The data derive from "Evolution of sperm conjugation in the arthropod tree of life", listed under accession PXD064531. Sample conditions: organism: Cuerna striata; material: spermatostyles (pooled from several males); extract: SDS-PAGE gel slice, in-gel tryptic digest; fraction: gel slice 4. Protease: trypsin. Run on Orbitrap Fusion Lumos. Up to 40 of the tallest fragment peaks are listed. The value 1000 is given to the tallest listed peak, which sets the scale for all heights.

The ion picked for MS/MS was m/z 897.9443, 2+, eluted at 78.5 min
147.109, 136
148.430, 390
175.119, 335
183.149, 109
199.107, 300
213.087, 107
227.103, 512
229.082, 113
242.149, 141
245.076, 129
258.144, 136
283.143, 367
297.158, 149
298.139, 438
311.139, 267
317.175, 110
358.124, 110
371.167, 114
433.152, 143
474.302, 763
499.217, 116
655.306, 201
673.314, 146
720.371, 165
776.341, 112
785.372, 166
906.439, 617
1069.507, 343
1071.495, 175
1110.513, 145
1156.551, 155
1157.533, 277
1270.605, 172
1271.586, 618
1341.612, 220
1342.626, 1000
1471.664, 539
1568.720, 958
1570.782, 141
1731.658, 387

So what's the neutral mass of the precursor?
The neutral mass is 1793.874 Da, from (m/z − 1.00728) × 2.

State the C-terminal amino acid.
R = arginine.

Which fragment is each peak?
175.119 [y1] | 298.139 [int PEA] | 433.152 [int WMD] | 474.302 [y4] | 499.217 [int PEANS] | 720.371 [y6] | 906.439 [y7] | 1069.507 [y8] | 1156.551 [y9] | 1270.605 [y10] | 1341.612 [y11]

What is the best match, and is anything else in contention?
KVPEANSYWMDSVIR
Estimated probability: 0.99

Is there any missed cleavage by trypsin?
1 missed, following K1.

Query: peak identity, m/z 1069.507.
m/z 1069.507 represents y8, namely the last 8 residues (YWMDSVIR), charge 1+.

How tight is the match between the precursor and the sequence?
Calculated m/z: 897.9458; error: -1.7 ppm.

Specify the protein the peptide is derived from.
Acetyltransferase component of pyruvate dehydrogenase complex (g.26865, A0A1B6FFH6, Cuerna arida), residues 366 to 380.